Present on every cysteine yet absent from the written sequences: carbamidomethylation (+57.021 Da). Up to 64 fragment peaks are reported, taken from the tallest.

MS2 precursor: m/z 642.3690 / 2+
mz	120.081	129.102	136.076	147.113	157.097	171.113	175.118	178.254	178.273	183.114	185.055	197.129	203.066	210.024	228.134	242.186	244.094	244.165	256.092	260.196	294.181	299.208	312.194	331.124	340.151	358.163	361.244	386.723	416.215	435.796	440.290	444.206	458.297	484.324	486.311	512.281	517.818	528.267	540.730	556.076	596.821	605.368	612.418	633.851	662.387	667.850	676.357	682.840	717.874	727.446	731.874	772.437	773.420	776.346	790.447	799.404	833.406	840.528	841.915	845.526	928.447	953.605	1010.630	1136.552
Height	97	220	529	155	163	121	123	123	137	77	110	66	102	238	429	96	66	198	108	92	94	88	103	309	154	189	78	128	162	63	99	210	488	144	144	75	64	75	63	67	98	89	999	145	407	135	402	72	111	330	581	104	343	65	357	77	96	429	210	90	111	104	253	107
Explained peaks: 147.11 [y1 +K], 612.42 [y5], 727.45 [y6 +D], 840.53 [y7 +L], 953.61 [y8 +L], 1010.63 [y9 +G], 203.07 [b2 +DS], 331.12 [b4 +AG], 444.21 [b5 +L], 129.10 [y1-H2O], 185.06 [b2-H2O], 256.09 [b3-H2O], 416.22 [a5], 633.85 [parent-NH3++]
Shortlist:
* DSAGLLDPVLRK	98%
Formula: C56H98N16O18; Monoisotopic mass: 1282.7245 Da; Observed mass: 1282.723 Da

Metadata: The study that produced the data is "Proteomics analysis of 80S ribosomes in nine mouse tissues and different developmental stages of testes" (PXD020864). Material from Mus musculus was analysed. For digestion, trypsin was used. Fragmentation: HCD; instrument: Orbitrap Fusion Lumos.